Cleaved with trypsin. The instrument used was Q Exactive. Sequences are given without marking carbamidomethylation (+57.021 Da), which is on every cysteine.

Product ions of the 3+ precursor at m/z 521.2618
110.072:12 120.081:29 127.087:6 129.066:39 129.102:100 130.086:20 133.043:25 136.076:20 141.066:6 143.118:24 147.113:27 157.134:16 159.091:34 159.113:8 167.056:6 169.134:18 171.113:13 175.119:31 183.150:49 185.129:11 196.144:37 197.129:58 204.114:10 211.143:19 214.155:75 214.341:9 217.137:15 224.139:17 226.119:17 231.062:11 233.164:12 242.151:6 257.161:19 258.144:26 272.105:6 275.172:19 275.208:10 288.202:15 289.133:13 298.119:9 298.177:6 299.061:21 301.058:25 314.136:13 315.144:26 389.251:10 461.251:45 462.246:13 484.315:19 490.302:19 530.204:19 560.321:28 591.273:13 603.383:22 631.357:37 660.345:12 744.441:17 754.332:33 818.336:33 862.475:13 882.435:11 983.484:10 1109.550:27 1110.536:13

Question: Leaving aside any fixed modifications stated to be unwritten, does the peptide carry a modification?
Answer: No reportable modification.

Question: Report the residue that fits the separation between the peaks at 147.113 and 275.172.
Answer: That is a gap of 128.059, so it matches glutamine (Q) (residue mass 128.059).

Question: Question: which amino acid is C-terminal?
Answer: Lysine, written K.

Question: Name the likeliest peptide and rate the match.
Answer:
1. CKPTDSELAVWQK - almost certain

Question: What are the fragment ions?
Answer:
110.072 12 ?
120.081 29 ?
127.087 6 ?
129.066 39 ?
129.102 100 y1-H2O
130.086 20 y1-NH3
133.043 25 a1
136.076 20 ?
141.066 6 ?
143.118 24 ?
147.113 27 y1
157.134 16 ?
159.091 34 imm W
159.113 8 ?
167.056 6 ?
169.134 18 ?
171.113 13 ?
175.119 31 ?
183.150 49 ?
185.129 11 ?
196.144 37 ?
197.129 58 ?
204.114 10 ?
211.143 19 ?
214.155 75 ?
214.341 9 ?
217.137 15 ?
224.139 17 ?
226.119 17 ?
231.062 11 ?
233.164 12 ?
242.151 6 ?
257.161 19 y2-H2O
258.144 26 y2-NH3
272.105 6 b2-NH3
275.172 19 y2
275.208 10 ?
288.202 15 ?
289.133 13 b2
298.119 9 ?
298.177 6 ?
299.061 21 ?
301.058 25 ?
314.136 13 internal-PTD
315.144 26 ?
389.251 10 ?
461.251 45 y3
462.246 13 ?
484.315 19 ?
490.302 19 ?
530.204 19 ?
560.321 28 y4
591.273 13 ?
603.383 22 ?
631.357 37 y5
660.345 12 ?
744.441 17 y6
754.332 33 ?
818.336 33 b7
862.475 13 ?
882.435 11 ?
983.484 10 ?
1109.550 27 ?
1110.536 13 ?
Probable co-eluting peptide: QIPLSCCVLTNKK (3+, m/z 520.95): 242.151 -> b2, 275.208 -> y2, 389.251 -> y3, 490.302 -> y4, 603.383 -> y5, 1109.550 -> y9